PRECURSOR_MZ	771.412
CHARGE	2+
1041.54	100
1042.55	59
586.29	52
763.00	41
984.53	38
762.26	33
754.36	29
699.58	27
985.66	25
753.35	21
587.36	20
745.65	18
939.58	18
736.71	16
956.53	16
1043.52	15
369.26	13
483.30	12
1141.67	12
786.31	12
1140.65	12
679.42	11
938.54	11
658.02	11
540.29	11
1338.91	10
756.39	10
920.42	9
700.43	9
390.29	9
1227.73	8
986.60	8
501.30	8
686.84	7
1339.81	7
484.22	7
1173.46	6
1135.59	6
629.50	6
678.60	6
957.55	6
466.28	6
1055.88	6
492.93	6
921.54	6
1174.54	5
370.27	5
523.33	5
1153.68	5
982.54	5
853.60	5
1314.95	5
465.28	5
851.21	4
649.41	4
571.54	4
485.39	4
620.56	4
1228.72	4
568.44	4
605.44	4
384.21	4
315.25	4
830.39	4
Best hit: LNSSVGPTSLPVGEGK [0.99]
Elemental formula: C66H112N18O24
Calculated mass: 1540.8097 Da
Share of listed intensity explained: 59%
Bonds covered: 9 of 15
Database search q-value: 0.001
Observed mass: 1540.809 Da
Order not shown by the fragments: L1-N2, P7-T8, P11-V12, G13-K16
Annotation:
b4-H2O	384.21
y4	390.29
b5-H2O	483.30
y10^2+	492.93
b5	501.30
b6-H2O	540.29
y6	586.29
y6 M+1	587.36
y14^2+	658.02
y7	699.58
y7 M+1	700.43
b8	756.39
precursor-H2O^2+	762.26
y8	786.31
b10-H2O	938.54
b10	956.53
b10 M+1	957.55
y10	984.53
y10 M+1	985.66
y11	1041.54
y11 M+1	1042.55
b12-NH3	1135.59
y12	1140.65
y13	1227.73
y13 M+1	1228.72

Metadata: Derived from Arabidopsis thaliana. The protease here was trypsin. Instrument = LTQ Orbitrap Velos. The fragment scans are low resolution (about ±0.5 m/z).